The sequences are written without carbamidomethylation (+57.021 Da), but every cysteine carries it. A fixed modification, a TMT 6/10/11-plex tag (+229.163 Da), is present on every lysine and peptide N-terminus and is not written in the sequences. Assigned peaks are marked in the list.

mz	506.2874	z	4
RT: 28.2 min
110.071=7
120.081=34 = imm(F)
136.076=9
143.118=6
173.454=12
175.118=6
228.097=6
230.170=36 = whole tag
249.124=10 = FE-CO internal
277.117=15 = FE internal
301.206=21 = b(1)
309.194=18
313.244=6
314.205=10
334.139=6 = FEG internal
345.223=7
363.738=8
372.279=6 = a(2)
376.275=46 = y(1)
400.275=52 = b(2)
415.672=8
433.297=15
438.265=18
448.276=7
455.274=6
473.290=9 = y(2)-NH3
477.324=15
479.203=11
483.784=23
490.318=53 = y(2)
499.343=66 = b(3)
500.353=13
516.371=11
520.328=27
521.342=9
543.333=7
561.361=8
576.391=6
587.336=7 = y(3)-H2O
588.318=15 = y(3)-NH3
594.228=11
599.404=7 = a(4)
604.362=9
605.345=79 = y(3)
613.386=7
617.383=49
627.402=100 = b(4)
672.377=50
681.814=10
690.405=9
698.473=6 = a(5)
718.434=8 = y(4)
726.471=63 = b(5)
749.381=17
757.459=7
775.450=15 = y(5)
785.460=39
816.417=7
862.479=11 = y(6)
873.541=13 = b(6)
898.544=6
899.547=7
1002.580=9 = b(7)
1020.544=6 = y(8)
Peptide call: AVVQVFEGTSGIDNK
Chance of being right: 99%
Close rivals: nothing close
Mods: only the fixed ones
Chemical formula: C84[13C]8H150N20[15N]2O28
Monoisotopic mass: 2021.1199 Da
Error: +0.3 ppm
Matched intensity: 58%
Bond coverage: 13 of 14
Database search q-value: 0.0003
Order taken from the database: G8-T9

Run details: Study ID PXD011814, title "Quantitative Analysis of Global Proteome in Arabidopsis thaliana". The sample is from Arabidopsis thaliana. The sample: material: seedling. The digesting enzyme was trypsin. Instrument: Q Exactive (fragmentation by HCD).